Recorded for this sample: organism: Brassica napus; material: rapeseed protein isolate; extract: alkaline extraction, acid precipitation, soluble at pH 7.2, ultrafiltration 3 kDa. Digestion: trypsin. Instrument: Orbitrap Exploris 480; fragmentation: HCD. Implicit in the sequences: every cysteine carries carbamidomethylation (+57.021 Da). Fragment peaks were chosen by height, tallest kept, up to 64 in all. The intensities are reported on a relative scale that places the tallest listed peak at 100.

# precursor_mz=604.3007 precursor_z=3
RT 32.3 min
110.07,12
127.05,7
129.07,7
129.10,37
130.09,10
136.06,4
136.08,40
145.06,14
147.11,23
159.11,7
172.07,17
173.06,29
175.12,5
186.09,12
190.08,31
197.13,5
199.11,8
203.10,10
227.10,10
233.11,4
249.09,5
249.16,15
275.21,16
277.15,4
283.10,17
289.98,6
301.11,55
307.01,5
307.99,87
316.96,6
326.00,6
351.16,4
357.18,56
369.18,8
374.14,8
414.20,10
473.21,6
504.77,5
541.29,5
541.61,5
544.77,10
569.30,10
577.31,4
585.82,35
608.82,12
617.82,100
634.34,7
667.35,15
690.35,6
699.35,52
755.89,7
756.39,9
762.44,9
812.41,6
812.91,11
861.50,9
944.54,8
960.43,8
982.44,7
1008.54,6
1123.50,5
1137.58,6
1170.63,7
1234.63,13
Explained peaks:
- y1 +K, 147.11
- y2 +K, 275.21
- y5 +ETE, 634.34
- y6 +K, 762.44
- y7 +V, 861.50
- y8 +M(+15.99), 1008.54
- y8++, 504.77
- y9 +E, 1137.58
- y9++, 569.30
- y10 +P, 1234.63
- y10++, 617.82
- y11++ +Y, 699.35
- y12++ +L, 755.89
- b2 +DG, 173.06
- b3 +Q, 301.11
- b4 +L, 414.20
- y1-H2O, 129.10
- y1-NH3, 130.09
- y8-CH4SO, 944.54
- y10-CH4SO, 1170.63
- y10-CH4SO++, 585.82
- y10-H2O++, 608.82
- y11-CH4SO++, 667.35
- y11-H2O++, 690.35
- b3-H2O, 283.10
- a2, 145.06
- int(GQ), 186.09
- int(PE-CO), 199.11
- int(PE), 227.10
- int(LY-CO), 249.16
- int(LY), 277.15
- int(PEM(+15.99)), 374.14
- int(PEM(+15.99)V), 473.21
- Imm-Y, 136.08
- y12++ 13C, 756.39
Candidates:
1. DGQLYPEM(+15.99)VKETEKK (prob. 0.99)
Chemical formula: C78H127N19O28S
Theoretical neutral mass: 1809.8819 Da
Precursor mass error: -0.9 ppm
Intensity explained: 64%
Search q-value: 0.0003
Measured neutral mass: 1809.880 Da